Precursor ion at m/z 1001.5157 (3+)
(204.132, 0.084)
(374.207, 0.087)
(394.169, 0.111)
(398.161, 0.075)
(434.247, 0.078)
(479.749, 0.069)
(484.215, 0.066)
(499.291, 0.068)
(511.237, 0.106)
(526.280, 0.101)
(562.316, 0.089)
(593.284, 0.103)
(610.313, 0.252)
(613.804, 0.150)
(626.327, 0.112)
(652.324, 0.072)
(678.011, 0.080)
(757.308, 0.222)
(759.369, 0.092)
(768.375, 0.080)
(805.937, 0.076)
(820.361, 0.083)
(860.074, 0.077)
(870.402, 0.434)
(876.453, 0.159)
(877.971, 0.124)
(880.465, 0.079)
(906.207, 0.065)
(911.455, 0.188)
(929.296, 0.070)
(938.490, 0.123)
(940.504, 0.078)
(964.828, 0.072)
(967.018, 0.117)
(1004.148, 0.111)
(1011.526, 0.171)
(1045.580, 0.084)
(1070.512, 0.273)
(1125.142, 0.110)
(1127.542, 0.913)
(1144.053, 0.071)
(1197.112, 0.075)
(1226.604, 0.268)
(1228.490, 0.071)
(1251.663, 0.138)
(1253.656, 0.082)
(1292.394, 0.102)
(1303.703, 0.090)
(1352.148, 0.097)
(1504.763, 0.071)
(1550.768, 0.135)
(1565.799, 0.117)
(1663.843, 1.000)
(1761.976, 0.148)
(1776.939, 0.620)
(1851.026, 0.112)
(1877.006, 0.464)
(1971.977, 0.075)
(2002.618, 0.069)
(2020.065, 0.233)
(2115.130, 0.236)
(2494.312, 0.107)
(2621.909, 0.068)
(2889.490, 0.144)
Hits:
1. NPGELVN(deam)GKVEIPSDLLVGSIIEFSC(cam)SK (prob. 80%)
Matched peaks:
| m/z | ion |
|---|---|
| 394.169 | y3 |
| 398.161 | b4 |
| 593.284 | b6-NH3 |
| 610.313 | b6 |
| 613.804 | y11²⁺ |
| 626.327 | b12²⁺ |
| 757.308 | y6 |
| 870.402 | y7 |
| 876.453 | y16²⁺ |
| 880.465 | b17-NH3²⁺ |
| 938.490 | b18²⁺ |
| 967.018 | b19²⁺ |
| 1070.512 | y9 |
| 1127.542 | y10 |
| 1197.112 | y22²⁺ |
| 1226.604 | y11 |
| 1251.663 | b12 |
| 1550.768 | b15 |
| 1663.843 | b16 |
| 1776.939 | b17 |
| 2020.065 | b20 |
| 2115.130 | b21-H2O |

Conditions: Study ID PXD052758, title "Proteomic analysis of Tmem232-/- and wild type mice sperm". The sample originates from Mus musculus. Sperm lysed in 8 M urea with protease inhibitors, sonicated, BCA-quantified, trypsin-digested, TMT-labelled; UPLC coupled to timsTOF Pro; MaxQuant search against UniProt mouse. Recorded for this sample: material: sperm from caudal epididymis; time: 8 weeks old; multiplexed genotypes: Tmem232 knockout and wild type. Digestion protease: trypsin. Data acquired on timsTOF Pro. Multiply charged fragments may be listed at their singly charged m/z, since the data were charge-deconvoluted.